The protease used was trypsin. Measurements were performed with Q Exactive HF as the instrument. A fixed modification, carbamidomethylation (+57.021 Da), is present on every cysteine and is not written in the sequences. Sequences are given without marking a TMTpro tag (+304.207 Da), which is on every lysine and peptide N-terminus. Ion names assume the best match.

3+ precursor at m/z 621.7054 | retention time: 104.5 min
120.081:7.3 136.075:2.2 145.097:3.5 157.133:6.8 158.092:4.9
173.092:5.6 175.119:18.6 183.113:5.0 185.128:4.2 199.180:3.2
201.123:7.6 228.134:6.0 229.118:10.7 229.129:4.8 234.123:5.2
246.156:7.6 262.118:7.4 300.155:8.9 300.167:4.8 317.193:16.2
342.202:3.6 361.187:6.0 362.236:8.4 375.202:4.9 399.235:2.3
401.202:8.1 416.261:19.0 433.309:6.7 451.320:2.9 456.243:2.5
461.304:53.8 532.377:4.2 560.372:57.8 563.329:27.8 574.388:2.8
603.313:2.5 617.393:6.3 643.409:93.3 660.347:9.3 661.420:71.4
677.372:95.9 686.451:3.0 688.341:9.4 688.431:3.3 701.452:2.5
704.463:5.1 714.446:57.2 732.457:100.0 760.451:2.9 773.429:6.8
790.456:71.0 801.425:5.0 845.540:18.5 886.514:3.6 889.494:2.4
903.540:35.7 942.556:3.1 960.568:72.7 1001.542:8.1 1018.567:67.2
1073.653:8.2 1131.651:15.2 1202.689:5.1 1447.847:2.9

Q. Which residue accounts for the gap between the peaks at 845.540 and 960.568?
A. Subtraction gives 115.028, which matches the residue mass of aspartate (D) (115.027).

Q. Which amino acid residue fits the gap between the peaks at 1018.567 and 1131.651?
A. gap=113.084; residue=leucine or isoleucine (L/I); residue mass=113.084

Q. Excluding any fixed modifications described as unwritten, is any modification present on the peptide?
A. No.

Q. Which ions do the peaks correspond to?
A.
m/z 175.119: y1
m/z 246.156: y2
m/z 317.193: y3
m/z 416.261: y4
m/z 563.329: y5
m/z 677.372: y6
m/z 790.456: y7
m/z 903.540: y8
m/z 1018.567: y9
m/z 1131.651: y10
m/z 1202.689: y11
m/z 362.236: b1
m/z 461.304: b2
m/z 560.372: b3
m/z 661.420: b4
m/z 732.457: b5
m/z 845.540: b6
m/z 960.568: b7
m/z 1073.653: b8
m/z 1447.847: b11
m/z 158.092: y1-NH3
m/z 229.129: y2-NH3
m/z 300.167: y3-NH3
m/z 399.235: y4-NH3
m/z 660.347: y6-NH3
m/z 773.429: y7-NH3
m/z 886.514: y8-NH3
m/z 1001.542: y9-NH3
m/z 643.409: b4-H2O
m/z 714.446: b5-H2O
m/z 942.556: b7-H2O
m/z 433.309: a2
m/z 532.377: a3
m/z 704.463: a5
m/z 145.097: internal TA-CO
m/z 157.133: internal AI-CO
m/z 173.092: internal TA
m/z 183.113: internal VT-H2O
m/z 185.128: internal AI
m/z 201.123: internal VT
m/z 228.134: internal LN
m/z 229.118: internal ID
m/z 234.123: internal NF-CO
m/z 262.118: internal NF
m/z 300.155: internal AID
m/z 342.202: internal IDL
m/z 361.187: internal NFV
m/z 375.202: internal LNF
m/z 401.202: internal TAID
m/z 456.243: internal DLLN
m/z 120.081: imm(F)

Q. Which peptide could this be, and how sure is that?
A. GVVTAIDLLNFVAAR
Estimated probability: 99%

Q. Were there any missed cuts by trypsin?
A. None were missed.

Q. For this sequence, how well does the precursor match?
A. From the calculated m/z, 621.7056, an error of -0.3 ppm follows.